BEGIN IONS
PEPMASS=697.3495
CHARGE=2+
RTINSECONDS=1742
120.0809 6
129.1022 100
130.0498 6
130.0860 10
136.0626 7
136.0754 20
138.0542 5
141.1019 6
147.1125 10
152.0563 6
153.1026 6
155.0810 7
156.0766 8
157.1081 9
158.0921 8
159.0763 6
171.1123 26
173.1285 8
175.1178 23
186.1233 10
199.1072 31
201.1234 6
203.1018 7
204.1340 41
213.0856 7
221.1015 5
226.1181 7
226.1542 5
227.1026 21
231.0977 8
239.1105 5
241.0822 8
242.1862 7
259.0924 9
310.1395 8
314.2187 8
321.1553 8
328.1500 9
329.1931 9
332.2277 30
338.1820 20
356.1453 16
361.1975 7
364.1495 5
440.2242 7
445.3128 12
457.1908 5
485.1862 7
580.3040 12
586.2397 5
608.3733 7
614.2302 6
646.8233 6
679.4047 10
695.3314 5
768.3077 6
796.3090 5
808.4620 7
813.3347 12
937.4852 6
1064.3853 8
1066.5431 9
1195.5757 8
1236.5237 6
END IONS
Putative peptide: TPEEEEAYIKGK, 90%
Theoretical neutral mass: 1392.6773 Da
Precursor mass error: +5.1 ppm
Share of listed intensity explained: 58%
Bonds covered: 11 of 11
What each peak is: y1-H2O (129.10) | y1-NH3 (130.09) | immonium Y (136.08) | y1 (147.11) | a2 (171.11) | y2-H2O (186.12) | b2 (199.11) | y2 (204.13) | b3-H2O (310.14) | y3-H2O (314.22) | b3 (328.15) | y3 (332.23) | int. PEE (356.15) | int. EAY (364.15) | y4 (445.31) | b4 (457.19) | int. PEEE (485.19) | b5 (586.24) | y5 (608.37) | int. PEEEE (614.23) | y11²⁺ (646.82) | y6 (679.40) | b7-H2O (768.31) | y7 (808.46) | y8 (937.49) | y9 (1066.54) | y10 (1195.58)

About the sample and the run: Proteolysis: trypsin. Acquisition instrument: Q Exactive HF.